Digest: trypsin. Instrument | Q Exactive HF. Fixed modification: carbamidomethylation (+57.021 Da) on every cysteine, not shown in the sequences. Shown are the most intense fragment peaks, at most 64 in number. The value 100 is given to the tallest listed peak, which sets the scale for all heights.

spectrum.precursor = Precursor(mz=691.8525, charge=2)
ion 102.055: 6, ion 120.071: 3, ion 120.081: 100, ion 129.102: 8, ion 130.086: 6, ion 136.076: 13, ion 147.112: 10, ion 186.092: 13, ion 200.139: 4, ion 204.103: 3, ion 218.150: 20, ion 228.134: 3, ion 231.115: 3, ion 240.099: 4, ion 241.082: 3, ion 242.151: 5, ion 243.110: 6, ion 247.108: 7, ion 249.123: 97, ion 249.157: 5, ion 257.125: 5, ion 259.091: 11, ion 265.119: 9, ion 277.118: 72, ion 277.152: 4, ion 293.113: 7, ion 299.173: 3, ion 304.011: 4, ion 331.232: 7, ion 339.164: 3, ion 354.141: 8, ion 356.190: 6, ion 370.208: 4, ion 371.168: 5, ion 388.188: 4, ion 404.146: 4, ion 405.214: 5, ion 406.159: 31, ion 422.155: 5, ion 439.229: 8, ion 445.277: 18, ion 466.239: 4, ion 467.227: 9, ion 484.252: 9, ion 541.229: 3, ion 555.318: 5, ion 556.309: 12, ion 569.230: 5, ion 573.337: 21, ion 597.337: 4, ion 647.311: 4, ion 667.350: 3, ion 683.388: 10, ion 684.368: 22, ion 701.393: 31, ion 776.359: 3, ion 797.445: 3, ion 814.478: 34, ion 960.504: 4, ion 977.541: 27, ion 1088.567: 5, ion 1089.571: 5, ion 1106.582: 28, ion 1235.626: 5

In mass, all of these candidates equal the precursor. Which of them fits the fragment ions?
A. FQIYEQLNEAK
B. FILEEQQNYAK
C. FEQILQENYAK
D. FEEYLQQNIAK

Best fit: D
Matched b and y fragment ions: 3 for A, 3 for B, 5 for C and 13 for D.

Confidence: 99%
Peaks accounted for: imm(E) at 102.055, imm(F) at 120.081, y1-H2O at 129.102, y1-NH3 at 130.086, imm(Y) at 136.076, y1 at 147.112, y2-H2O at 200.139, y2 at 218.150, int(NI) at 228.134, int(EE-H2O) at 241.082, int(LQ) at 242.151, int(QN) at 243.110, a2 at 249.123, int(YL-CO) at 249.157, int(QQ) at 257.125, int(EE) at 259.091, int(EY-CO) at 265.119, b2 at 277.118, int(YL) at 277.152, int(EY) at 293.113, int(NIA) at 299.173, y3 at 331.232, int(QNI) at 356.190, int(LQQ) at 370.208, int(QQN) at 371.168, int(EEY-H2O) at 404.146, int(YLQ) at 405.214, b3 at 406.159, int(EEY) at 422.155, y4 at 445.277, int(LQQN) at 484.252, a4 at 541.229, y5-NH3 at 556.309, b4 at 569.230, y5 at 573.337, y6-NH3 at 684.368, y6 at 701.393, y7-NH3 at 797.445, y7 at 814.478, y8 at 977.541, y9-H2O at 1088.567, y9-H2O isotope at 1089.571, y9 at 1106.582, y10 at 1235.626